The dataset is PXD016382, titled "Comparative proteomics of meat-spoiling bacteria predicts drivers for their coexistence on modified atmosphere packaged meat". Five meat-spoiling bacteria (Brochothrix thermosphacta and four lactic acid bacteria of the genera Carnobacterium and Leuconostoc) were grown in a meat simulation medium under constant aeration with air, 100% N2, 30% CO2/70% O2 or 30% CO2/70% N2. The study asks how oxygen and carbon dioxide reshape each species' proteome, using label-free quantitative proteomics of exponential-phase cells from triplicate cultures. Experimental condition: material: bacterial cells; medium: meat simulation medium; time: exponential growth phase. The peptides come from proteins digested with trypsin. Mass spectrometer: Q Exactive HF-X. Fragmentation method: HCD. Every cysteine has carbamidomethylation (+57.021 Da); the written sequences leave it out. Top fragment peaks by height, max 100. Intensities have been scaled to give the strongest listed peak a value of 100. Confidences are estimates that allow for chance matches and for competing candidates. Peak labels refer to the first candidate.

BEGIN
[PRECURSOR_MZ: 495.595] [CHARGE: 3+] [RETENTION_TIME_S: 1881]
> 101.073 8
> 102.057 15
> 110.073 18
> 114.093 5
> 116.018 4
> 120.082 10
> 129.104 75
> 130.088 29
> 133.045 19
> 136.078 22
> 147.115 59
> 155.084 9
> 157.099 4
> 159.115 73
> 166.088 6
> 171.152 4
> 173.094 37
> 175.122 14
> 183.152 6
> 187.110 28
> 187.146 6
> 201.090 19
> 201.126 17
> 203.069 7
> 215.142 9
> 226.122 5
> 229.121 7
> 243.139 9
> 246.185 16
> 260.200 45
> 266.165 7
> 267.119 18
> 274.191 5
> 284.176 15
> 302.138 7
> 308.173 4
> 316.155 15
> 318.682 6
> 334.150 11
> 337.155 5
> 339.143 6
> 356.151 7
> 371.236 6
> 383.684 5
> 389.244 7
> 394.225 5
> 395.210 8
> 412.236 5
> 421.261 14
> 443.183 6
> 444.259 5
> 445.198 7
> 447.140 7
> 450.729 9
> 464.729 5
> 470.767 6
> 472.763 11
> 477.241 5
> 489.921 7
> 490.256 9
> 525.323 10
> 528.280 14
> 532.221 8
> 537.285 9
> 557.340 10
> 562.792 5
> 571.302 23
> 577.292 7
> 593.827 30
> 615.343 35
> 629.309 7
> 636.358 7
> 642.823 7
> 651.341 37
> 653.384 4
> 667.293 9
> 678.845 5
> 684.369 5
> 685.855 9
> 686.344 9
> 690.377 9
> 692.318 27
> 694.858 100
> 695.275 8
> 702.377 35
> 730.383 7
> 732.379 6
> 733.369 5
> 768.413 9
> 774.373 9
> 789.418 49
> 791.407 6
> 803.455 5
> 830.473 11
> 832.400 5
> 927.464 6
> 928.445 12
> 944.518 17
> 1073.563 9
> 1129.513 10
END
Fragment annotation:
147.115: y1+
284.176: y2+
412.236: y3+
525.323: y4+
653.384: y5+
768.413: y6+
928.445: y7+
464.729: y7++
629.309: y10++
678.845: y11++
557.340: b5+
832.400: b7+
129.104: y1-H2O+
130.088: y1-NH3+
266.165: y2-H2O+
394.225: y3-H2O+
395.210: y3-NH3+
636.358: y5-NH3+
318.682: y5-NH3++
562.792: y9-H2O++
489.921: prec-NH3+++
101.073: immonium Q
110.073: immonium H
133.045: immonium C(cam)
490.256: prec-NH3+++ isotope
Top candidate: KVDTLCN[Deamidated]QLQHK (0.99)
Theoretical neutral mass: 1483.7453 Da | Bond coverage: 9 of 11 | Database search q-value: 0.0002 | Measured neutral mass: 1483.763 Da | Order not fixed by the main ion series: D3-L5